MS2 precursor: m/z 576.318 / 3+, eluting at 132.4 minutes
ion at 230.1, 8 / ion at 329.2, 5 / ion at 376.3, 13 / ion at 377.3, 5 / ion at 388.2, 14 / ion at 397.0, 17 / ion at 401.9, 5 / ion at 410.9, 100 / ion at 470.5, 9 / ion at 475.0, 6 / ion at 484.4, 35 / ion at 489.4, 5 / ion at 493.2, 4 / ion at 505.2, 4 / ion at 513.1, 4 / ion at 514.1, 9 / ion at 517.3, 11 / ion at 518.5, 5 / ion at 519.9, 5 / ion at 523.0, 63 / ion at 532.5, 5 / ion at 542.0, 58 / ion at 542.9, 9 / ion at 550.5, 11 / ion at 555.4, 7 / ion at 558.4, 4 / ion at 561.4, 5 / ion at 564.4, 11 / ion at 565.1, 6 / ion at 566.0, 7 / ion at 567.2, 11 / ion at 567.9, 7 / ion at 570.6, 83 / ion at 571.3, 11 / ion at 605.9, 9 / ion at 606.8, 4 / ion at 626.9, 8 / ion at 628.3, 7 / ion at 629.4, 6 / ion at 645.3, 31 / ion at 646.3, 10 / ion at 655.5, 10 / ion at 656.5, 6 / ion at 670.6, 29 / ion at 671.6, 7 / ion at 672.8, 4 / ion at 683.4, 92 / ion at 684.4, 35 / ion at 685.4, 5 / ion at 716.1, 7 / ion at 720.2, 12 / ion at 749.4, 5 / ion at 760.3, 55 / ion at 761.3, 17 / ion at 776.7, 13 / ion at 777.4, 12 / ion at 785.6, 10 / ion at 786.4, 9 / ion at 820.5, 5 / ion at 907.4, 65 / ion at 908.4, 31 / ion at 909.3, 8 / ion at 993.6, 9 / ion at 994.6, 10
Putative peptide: [+229.1629]-VIAGLHFDQEVNR
Reliability: very high
Mods: a TMT 6/10/11-plex tag on the N-terminus
Formula: C74[13C]4H124N21[15N]O22
Calculated monoisotopic mass: 1725.9365 Da
Backbone bonds with an ion: 9 of 12
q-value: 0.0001
Species: Rattus norvegicus
Termini: one end was not made by the enzyme
Order not fixed by the main ion series: I2-L5
Assigned peaks:
y3: 388.2
y4: 517.3
y5: 645.3
y6: 760.3
y7: 907.4
y8(2+): 523.0
b1: 329.2
b5: 683.4
b6: 820.5
b6(2+): 410.9
b7(2+): 484.4
b8(2+): 542.0
b9(2+): 605.9
b10(2+): 670.6
b11(2+): 720.2
b12(2+): 777.4
y5-NH3: 628.3
a5: 655.5
p-H2O(3+): 570.6
y4 13C: 518.5
y5 13C: 646.3
b5 13C: 684.4
y6 13C: 761.3
y7 13C: 908.4

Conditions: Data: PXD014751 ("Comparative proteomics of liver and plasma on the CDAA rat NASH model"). Species of origin: Rattus norvegicus. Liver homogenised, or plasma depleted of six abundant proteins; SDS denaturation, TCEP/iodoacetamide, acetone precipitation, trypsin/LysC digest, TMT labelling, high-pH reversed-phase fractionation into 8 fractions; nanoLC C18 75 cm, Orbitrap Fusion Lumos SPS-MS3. The protease used was trypsin. Acquired on Orbitrap Fusion Lumos with CID. MS2 resolution: low (0.5 m/z tolerance).